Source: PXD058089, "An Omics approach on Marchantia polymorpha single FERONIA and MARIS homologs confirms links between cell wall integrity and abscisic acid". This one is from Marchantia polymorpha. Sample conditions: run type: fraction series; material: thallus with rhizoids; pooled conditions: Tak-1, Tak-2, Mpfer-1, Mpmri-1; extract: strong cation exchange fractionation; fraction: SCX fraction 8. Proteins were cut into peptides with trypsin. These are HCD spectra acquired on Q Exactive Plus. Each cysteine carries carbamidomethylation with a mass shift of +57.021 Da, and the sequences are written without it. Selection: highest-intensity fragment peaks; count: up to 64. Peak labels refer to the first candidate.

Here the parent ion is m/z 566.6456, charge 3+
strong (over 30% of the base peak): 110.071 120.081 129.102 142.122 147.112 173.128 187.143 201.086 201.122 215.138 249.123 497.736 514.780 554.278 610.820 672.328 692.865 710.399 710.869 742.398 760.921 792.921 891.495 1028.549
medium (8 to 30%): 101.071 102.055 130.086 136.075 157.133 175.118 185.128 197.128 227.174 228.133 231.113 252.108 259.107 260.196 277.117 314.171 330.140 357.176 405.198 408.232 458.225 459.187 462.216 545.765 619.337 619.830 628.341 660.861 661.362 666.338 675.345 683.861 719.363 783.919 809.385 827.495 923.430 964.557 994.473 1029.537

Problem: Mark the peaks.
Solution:
| m/z | ion |
|---|---|
| 147.11 | y1 |
| 260.20 | y2 |
| 891.50 | y8 |
| 1028.55 | y9 |
| 514.78 | y9^2 |
| 628.34 | y11^2 |
| 692.87 | y12^2 |
| 742.40 | y13^2 |
| 792.92 | y14^2 |
| 215.14 | b2 |
| 129.10 | y1-H2O |
| 130.09 | y1-NH3 |
| 827.50 | y8-CH4SO |
| 964.56 | y9-CH4SO |
| 619.34 | y11-H2O^2 |
| 619.83 | y11-NH3^2 |
| 660.86 | y12-CH4SO^2 |
| 683.86 | y12-H2O^2 |
| 710.40 | y13-CH4SO^2 |
| 760.92 | y14-CH4SO^2 |
| 783.92 | y14-H2O^2 |
| 197.13 | b2-H2O |
| 554.28 | b5-NH3 |
| 710.87 | b13-H2O^2 |
| 187.14 | a2 |
| 173.13 | int TV-CO |
| 201.12 | int TV |
| 228.13 | int QV |
| 357.18 | int VEQ |
| 458.23 | int TVEQ |
| 101.07 | imm Q |
| 102.06 | imm E |
| 110.07 | imm H |
| 661.36 | y12-CH4SO^2 isotope |

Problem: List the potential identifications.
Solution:
  ITVEQVHGLM[Oxidation]SQVIK (99%)

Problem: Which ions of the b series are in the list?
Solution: b2.

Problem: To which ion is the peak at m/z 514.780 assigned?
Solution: Ion y9^2 is the peak at m/z 514.780: the last 9 residues (HGLMSQVIK), charge 2+.